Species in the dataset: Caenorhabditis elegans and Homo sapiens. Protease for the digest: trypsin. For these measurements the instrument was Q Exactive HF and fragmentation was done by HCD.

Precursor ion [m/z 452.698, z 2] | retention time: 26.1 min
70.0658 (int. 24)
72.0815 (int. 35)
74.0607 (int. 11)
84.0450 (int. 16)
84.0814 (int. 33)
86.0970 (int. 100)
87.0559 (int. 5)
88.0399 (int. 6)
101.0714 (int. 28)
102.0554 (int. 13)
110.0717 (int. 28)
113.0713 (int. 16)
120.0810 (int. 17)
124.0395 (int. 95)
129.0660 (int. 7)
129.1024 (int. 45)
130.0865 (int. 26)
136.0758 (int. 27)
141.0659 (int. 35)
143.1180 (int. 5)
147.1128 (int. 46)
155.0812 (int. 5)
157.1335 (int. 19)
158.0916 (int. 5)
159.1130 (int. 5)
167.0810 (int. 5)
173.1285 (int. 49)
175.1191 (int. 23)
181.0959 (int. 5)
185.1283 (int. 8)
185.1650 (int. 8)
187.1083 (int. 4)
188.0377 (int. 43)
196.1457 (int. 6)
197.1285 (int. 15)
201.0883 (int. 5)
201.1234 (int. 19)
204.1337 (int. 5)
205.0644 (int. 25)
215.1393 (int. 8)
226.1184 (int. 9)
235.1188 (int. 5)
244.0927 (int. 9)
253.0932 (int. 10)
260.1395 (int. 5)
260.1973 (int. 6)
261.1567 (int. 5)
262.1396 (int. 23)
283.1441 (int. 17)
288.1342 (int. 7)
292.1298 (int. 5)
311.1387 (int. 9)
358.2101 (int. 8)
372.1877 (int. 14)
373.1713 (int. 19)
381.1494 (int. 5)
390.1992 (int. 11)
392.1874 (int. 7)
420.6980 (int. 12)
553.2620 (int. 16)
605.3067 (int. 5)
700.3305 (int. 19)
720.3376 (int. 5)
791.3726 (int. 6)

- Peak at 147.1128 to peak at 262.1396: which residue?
  For a gap of 115.0268, the match is aspartate (D), with residue mass 115.0269.

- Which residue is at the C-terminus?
  Lysine (K).

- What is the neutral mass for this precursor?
  M = (m/z − 1.00728) × 2 = 903.381 Da.

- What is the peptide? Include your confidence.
  GM[Oxidation]FYQDK
Confidence: firm
Could also be: nothing close

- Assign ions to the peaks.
  imm(Q-17) at 84.0450, imm(K-17) at 84.0814, imm(D) at 88.0399, imm(Q) at 101.0714, imm(F) at 120.0810, y1-18 at 129.1024, y1-17 at 130.0865, imm(Y) at 136.0758, b2-64 at 141.0659, y1 at 147.1128, b2 at 205.0644, y2 at 262.1396, b3-64 at 288.1342, y3-18 at 372.1877, y3-17 at 373.1713, y3 at 390.1992, prec-64(2+) at 420.6980, y4 at 553.2620, y5 at 700.3305

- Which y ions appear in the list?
  y1, y2, y3, y4 and y5.

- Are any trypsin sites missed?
  No site was missed.

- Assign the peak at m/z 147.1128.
  At m/z 147.1128: y1, corresponding to the last residue (K), charge 1+.

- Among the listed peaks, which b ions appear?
  b2.